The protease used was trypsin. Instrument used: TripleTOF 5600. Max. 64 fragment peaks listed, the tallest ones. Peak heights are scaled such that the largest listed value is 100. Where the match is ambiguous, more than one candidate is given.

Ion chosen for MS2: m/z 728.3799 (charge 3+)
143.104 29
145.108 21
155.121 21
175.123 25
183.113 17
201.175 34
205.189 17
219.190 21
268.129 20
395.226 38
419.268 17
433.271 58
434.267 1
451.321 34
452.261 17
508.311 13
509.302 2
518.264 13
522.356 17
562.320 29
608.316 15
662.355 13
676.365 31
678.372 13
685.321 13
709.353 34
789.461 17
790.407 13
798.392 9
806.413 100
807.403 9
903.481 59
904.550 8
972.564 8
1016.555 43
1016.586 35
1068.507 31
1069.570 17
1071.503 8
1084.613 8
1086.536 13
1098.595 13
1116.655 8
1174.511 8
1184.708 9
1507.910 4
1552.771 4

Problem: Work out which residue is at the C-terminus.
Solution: R, arginine.

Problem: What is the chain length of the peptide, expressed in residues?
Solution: Length: 16 residues.

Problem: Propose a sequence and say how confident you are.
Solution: [+304.2054]-QENLNLVC[+45.9877]IPTSFQAR (99%)

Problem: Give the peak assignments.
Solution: 433.271: b1, 562.320: b2, 608.316: y5, 676.365: b3, 709.353: y6, 806.413: y7, 903.481: b5, 1016.555: b6, 1068.507: y9, 1098.595: b7-17

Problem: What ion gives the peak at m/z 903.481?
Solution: Ion b5 is the peak at m/z 903.481: the first 5 residues (QENLN), charge 1+.

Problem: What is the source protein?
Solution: Ribose-5-phosphate isomerase (RPIA, P49247), residues 121 to 136.